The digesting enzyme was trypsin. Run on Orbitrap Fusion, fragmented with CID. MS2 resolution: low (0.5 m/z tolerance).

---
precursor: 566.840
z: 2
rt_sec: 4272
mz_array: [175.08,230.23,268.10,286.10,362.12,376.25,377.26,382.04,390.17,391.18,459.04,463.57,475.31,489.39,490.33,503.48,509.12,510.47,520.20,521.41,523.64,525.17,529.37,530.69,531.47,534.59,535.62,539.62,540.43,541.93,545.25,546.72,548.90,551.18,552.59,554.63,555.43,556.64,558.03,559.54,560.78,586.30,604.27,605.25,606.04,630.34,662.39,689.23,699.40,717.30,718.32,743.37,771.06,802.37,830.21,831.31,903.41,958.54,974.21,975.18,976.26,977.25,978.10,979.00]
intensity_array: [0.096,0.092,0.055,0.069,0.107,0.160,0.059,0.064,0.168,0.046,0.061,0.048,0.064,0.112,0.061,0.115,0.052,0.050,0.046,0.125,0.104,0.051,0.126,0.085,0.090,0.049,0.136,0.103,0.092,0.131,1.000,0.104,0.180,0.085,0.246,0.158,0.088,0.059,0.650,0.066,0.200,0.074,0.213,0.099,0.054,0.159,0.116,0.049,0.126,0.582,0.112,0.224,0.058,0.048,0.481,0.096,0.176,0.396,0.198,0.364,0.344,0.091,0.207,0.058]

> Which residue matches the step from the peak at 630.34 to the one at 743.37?
Here the gap is 113.03, a match for leucine or isoleucine (L/I) with its residue mass of 113.08.

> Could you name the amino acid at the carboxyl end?
Arginine, i.e. R.

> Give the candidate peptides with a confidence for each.
[TMT6plex]-C[Carbamidomethyl]LTLLQR - secure, 99%

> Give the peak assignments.
  558.03 precursor-H2O²⁺
  717.30 b(4)
  958.54 b(6)
  743.37 y(6)
  604.27 b(3)
  390.17 b(1)
  630.34 y(5)
  529.37 y(4)
  699.40 b(4)-H2O
  718.32 b(4) 13C
  362.12 a(1)
  605.25 b(3) 13C
  175.08 y(1)
  586.30 b(3)-H2O
  286.10 y(2)-NH3
  475.31 a(2)
  802.37 a(5)
  391.18 b(1) 13C

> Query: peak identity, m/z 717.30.
That peak, m/z 717.30, is b(4): the first 4 residues (CLTL), charge 1+.